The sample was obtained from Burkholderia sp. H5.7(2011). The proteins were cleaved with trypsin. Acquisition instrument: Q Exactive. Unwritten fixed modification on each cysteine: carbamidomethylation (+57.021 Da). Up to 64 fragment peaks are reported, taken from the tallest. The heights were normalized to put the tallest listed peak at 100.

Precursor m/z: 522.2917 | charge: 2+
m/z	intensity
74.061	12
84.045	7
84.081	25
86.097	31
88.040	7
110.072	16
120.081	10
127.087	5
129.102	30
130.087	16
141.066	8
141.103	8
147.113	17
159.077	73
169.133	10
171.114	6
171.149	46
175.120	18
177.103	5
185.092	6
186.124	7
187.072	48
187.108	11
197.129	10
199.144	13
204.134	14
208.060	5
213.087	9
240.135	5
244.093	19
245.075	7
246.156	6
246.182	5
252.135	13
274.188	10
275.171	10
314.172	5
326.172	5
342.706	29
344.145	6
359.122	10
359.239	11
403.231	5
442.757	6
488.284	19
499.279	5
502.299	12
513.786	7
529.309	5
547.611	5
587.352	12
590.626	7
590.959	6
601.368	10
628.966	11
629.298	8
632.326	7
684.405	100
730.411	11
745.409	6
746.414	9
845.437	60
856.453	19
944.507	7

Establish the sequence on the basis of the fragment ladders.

From precursor m/z 522.2917 and charge 2+, the neutral mass comes to 1042.569 Da.

y series, reading in from the C-terminus, initial value water plus a proton (19.018):
y1 175.120: +156.102 = R
y2 274.188: +99.068 = V
y3 403.231: +129.043 = E
y4 502.299: +99.068 = V
y5 601.368: +99.069 = V
y6 730.411: +129.043 = E
y7 845.437: +115.026 = D
y8 944.507: +99.070 = V
Taking the last y ion from MH+ leaves 99.07 = V

b-ion series, N-terminus onward, starting at 1.007 (a proton):
b2 199.144: +198.137 = a gap consistent with V + V
b3 314.172: +115.028 = D

The peptide assignment is VVDEVVEVR, for which the calculated mass is 1042.566 Da.

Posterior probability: 0.99
Fragment annotation: Imm-E-H2O = 84.045, Imm-D = 88.040, a2 = 171.149, y1 = 175.120, b2 = 199.144, y2 = 274.188, b3 = 314.172, internal VDE = 344.145, y3 = 403.231, y4 = 502.299, y5 = 601.368, y6 = 730.411, y7 = 845.437, y8 = 944.507